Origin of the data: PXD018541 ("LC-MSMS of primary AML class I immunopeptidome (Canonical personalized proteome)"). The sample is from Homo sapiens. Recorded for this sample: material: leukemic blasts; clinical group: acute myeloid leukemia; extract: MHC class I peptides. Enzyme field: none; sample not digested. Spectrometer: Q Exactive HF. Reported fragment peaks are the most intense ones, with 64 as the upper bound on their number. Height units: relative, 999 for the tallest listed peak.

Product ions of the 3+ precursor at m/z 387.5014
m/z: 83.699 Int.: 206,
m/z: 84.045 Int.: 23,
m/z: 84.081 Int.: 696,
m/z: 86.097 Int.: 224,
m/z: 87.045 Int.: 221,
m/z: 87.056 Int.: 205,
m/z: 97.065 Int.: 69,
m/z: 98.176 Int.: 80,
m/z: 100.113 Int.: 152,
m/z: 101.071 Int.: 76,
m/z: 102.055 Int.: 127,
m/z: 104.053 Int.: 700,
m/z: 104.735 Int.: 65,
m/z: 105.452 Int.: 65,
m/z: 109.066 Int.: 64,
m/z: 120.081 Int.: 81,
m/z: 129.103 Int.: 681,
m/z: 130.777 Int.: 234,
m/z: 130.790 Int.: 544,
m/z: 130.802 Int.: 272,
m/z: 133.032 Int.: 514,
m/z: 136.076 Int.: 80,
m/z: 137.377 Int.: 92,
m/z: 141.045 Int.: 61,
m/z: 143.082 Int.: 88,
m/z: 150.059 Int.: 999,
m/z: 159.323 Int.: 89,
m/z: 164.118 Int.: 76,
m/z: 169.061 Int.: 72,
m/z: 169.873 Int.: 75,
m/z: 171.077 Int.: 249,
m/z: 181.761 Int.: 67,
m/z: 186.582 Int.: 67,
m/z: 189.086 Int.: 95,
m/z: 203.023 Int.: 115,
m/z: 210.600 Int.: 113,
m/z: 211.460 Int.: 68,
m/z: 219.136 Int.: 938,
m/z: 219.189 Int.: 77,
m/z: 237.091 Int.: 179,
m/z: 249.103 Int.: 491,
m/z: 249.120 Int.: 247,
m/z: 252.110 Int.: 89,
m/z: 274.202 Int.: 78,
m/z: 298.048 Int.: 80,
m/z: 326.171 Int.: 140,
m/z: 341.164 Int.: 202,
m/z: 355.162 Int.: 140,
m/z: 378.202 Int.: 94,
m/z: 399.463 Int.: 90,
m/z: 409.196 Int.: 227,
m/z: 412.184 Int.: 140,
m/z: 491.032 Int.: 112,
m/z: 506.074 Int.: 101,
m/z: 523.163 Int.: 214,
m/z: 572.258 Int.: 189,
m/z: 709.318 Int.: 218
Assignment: HRDYHNTSM
Confidence in the match: firm, 99%
Formula: C47H69N17O16S
Theoretical neutral mass: 1159.4829 Da
Error: -0.4 ppm
Matched intensity: 26%
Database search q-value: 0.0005
Organism: Homo sapiens
Stretches of unproven order: H1-D3
Fragment assignments:
m/z: 83.699 Int.: 206 [?],
m/z: 84.045 Int.: 23 [?],
m/z: 84.081 Int.: 696 [?],
m/z: 86.097 Int.: 224 [?],
m/z: 87.045 Int.: 221 [?],
m/z: 87.056 Int.: 205 [imm N],
m/z: 97.065 Int.: 69 [?],
m/z: 98.176 Int.: 80 [?],
m/z: 100.113 Int.: 152 [?],
m/z: 101.071 Int.: 76 [?],
m/z: 102.055 Int.: 127 [?],
m/z: 104.053 Int.: 700 [imm M],
m/z: 104.735 Int.: 65 [?],
m/z: 105.452 Int.: 65 [?],
m/z: 109.066 Int.: 64 [?],
m/z: 120.081 Int.: 81 [?],
m/z: 129.103 Int.: 681 [?],
m/z: 130.777 Int.: 234 [?],
m/z: 130.790 Int.: 544 [?],
m/z: 130.802 Int.: 272 [?],
m/z: 133.032 Int.: 514 [?],
m/z: 136.076 Int.: 80 [imm Y],
m/z: 137.377 Int.: 92 [?],
m/z: 141.045 Int.: 61 [?],
m/z: 143.082 Int.: 88 [?],
m/z: 150.059 Int.: 999 [y1],
m/z: 159.323 Int.: 89 [?],
m/z: 164.118 Int.: 76 [?],
m/z: 169.061 Int.: 72 [?],
m/z: 169.873 Int.: 75 [?],
m/z: 171.077 Int.: 249 [?],
m/z: 181.761 Int.: 67 [?],
m/z: 186.582 Int.: 67 [?],
m/z: 189.086 Int.: 95 [?],
m/z: 203.023 Int.: 115 [?],
m/z: 210.600 Int.: 113 [?],
m/z: 211.460 Int.: 68 [?],
m/z: 219.136 Int.: 938 [?],
m/z: 219.189 Int.: 77 [?],
m/z: 237.091 Int.: 179 [y2],
m/z: 249.103 Int.: 491 [?],
m/z: 249.120 Int.: 247 [?],
m/z: 252.110 Int.: 89 [?],
m/z: 274.202 Int.: 78 [?],
m/z: 298.048 Int.: 80 [?],
m/z: 326.171 Int.: 140 [?],
m/z: 341.164 Int.: 202 [?],
m/z: 355.162 Int.: 140 [b5²⁺],
m/z: 378.202 Int.: 94 [?],
m/z: 399.463 Int.: 90 [?],
m/z: 409.196 Int.: 227 [b3],
m/z: 412.184 Int.: 140 [b6²⁺],
m/z: 491.032 Int.: 112 [?],
m/z: 506.074 Int.: 101 [?],
m/z: 523.163 Int.: 214 [?],
m/z: 572.258 Int.: 189 [b4],
m/z: 709.318 Int.: 218 [b5]